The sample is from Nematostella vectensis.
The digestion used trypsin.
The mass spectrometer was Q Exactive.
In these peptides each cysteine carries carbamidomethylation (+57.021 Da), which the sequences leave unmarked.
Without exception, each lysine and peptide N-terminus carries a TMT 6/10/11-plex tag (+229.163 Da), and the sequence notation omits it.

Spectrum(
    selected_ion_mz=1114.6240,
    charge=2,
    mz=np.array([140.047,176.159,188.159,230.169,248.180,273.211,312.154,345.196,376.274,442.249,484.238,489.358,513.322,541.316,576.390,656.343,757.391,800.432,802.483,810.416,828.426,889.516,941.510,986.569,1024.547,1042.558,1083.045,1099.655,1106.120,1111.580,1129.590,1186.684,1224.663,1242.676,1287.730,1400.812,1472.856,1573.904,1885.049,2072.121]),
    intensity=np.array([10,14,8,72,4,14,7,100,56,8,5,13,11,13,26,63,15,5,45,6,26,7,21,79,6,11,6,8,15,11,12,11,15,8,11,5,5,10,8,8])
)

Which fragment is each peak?
376.274 y1, 489.358 y2, 576.390 y3, 802.483 y5, 889.516 y6, 986.569 y7, 1099.655 y8, 1186.684 y9, 1287.730 y10, 1400.812 y11, 345.196 b1, 442.249 b2, 541.316 b3, 656.343 b4, 757.391 b5, 828.426 b6, 941.510 b7, 1042.558 b8, 1129.590 b9, 1242.676 b10, 810.416 b6-H2O, 1024.547 b8-H2O, 1111.580 b9-H2O, 1224.663 b10-H2O, 513.322 a3, 800.432 a6, 312.154 int PVD, 484.238 int PVDTA, 230.169 cleaved tag

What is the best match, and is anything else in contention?
DPVDTALTSLPSPESLK, probability 99%

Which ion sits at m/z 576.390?
Peak m/z 576.390 -> y3: the last 3 residues (SLK), charge 1+.

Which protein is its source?
Phosphoinositide phospholipase C (NEMVEDRAFT_v1g114299, A7SDH9), residues 327 to 343.

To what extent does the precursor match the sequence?
The deviation from the calculated m/z of 1114.6249 is -0.8 ppm.

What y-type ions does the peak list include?
y1, y2, y3, y5, y6, y7, y8, y9, y10 and y11.